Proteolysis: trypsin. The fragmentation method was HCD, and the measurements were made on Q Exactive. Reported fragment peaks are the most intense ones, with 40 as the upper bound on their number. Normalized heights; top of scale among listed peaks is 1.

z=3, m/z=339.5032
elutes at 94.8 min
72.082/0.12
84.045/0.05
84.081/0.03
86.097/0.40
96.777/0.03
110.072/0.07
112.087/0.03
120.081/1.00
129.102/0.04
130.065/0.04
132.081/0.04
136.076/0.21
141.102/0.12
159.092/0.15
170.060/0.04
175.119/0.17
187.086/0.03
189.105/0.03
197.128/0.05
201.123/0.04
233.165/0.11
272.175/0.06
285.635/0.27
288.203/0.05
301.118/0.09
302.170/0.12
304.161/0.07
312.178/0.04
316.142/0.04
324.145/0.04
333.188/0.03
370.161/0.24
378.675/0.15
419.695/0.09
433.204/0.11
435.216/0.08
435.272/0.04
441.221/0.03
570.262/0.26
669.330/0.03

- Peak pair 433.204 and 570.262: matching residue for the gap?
  A residue mass of 137.059, that of histidine (H), matches the observed gap of 137.058.

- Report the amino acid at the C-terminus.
  Residue: arginine (R).

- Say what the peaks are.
  imm F 120.081 | imm L/I 86.097 | y4++ 285.635 | y4 570.262 | y5-NH3++ 370.161 | y1 175.119 | imm W 159.092 | y5++ 378.675 | y3 433.204 | a2 233.165 | y6++ 435.216 | y2 304.161 | imm H 110.072 | imm E-H2O 84.045 | WH internal 324.145 | imm R-NH3 112.087

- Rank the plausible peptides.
  FLWHEER 0.99

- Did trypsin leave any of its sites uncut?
  None were missed.

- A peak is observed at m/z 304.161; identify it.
  The peak at m/z 304.161 is y2: the last 2 residues (ER), charge 1+.

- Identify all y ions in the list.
  y1, y2, y3, y4, y5 and y6.